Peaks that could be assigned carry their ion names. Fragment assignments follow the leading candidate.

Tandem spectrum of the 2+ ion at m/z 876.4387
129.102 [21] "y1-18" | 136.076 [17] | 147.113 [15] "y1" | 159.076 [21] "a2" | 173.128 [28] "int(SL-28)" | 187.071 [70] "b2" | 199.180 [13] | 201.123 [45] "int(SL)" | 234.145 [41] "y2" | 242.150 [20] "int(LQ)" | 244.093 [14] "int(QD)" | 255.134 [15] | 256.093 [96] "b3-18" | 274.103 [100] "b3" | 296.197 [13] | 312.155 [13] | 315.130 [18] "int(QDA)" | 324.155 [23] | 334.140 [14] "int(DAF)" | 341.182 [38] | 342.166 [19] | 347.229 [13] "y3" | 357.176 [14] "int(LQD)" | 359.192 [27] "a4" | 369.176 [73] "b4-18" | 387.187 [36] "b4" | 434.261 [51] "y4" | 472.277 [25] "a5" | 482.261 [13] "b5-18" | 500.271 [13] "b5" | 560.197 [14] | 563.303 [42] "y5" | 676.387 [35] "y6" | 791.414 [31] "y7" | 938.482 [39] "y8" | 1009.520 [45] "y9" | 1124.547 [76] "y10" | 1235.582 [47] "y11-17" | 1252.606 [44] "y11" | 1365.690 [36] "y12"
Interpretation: GESLLQDAFDIESLSK [99%]
Calculated mass: 1750.8625 Da
Precursor error: +0.2 ppm
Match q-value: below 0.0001
Source protein: Aspartate-semialdehyde dehydrogenase (asd, B6EIH6)
Organism: Aliivibrio salmonicida
Neutral mass: 1750.863 Da
Order taken from the database: G1-E2

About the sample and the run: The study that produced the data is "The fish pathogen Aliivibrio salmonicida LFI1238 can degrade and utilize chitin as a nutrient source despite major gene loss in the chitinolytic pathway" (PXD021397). The specimen is from Aliivibrio salmonicida LFI1238. The study tests whether the fish pathogen Aliivibrio salmonicida LFI1238 can degrade and use chitin despite gene decay in its chitinolytic pathway. Proteomics was done on cultures grown on beta-chitin as the sole carbon source, split into supernatant, cell pellet and substrate-bound fractions, to detect the chitinase and lytic polysaccharide monooxygenases. Recorded for this sample: strain: LFI1238; medium: minimal medium with 1% beta-chitin as sole carbon source; time: mid-exponential phase. The enzyme used for digestion was trypsin. For these measurements the instrument was Q Exactive and fragmentation was done by HCD.